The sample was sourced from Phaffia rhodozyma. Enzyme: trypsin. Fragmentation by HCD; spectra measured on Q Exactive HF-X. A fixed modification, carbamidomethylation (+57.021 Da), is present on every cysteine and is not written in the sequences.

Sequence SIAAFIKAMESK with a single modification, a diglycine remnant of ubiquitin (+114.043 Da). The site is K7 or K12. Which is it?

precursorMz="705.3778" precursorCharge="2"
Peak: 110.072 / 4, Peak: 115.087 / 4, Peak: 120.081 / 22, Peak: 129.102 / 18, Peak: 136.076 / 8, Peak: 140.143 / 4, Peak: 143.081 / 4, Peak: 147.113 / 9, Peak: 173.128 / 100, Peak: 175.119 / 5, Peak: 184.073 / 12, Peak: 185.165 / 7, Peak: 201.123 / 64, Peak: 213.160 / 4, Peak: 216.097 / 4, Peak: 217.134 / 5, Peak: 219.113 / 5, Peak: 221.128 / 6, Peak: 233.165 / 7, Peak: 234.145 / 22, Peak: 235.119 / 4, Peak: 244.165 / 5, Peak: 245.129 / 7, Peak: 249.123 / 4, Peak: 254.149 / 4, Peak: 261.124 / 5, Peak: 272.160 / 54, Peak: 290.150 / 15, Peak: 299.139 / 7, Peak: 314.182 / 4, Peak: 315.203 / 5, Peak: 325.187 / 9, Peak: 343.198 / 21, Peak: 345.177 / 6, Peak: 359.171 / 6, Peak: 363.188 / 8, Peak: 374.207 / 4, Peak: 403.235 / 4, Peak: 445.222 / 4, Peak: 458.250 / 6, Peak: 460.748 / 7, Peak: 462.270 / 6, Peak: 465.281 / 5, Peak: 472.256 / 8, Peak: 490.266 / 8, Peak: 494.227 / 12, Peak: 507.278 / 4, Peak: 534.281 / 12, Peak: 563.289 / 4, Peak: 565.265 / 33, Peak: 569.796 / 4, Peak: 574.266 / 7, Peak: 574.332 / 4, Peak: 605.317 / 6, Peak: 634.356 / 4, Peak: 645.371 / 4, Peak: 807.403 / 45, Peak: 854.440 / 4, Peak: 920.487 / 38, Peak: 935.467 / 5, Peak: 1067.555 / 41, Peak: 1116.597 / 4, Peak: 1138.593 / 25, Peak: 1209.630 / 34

The modification is located at K7, i.e. SIAAFIK(gg)AMESK. Ion evidence (y2 at 234.145, y4 at 494.227 and y5 at 565.265) fits K7, not K12.

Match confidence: 99%
Explained peaks: 147.113 [y1 +K]; 234.145 [y2 +S]; 363.188 [y3 +E]; 494.227 [y4 +M]; 565.265 [y5 +A]; 807.403 [y6 +K(gg)]; 920.487 [y7 +I]; 460.748 [y7++]; 1067.555 [y8 +F]; 534.281 [y8++]; 1138.593 [y9 +A]; 569.796 [y9++]; 1209.630 [y10 +A]; 605.317 [y10++]; 201.123 [b2 +SI]; 272.160 [b3 +A]; 343.198 [b4 +A]; 490.266 [b5 +F]; 129.102 [y1-H2O]; 345.177 [y3-H2O]; 254.149 [b3-H2O]; 325.187 [b4-H2O]; 472.256 [b5-H2O]; 173.128 [a2]; 244.165 [a3]; 315.203 [a4]; 462.270 [a5]; 115.087 [int(AA-CO)]; 143.081 [int(AA)]; 219.113 [int(AF)]; 290.150 [int(AAF)]; 314.182 [int(K(gg)A)]; 403.235 [int(IAAF)]; 445.222 [int(K(gg)AM)]; 574.266 [int(K(gg)AME)]; 574.332 [int(AFIK(gg))]; 120.081 [immonium F]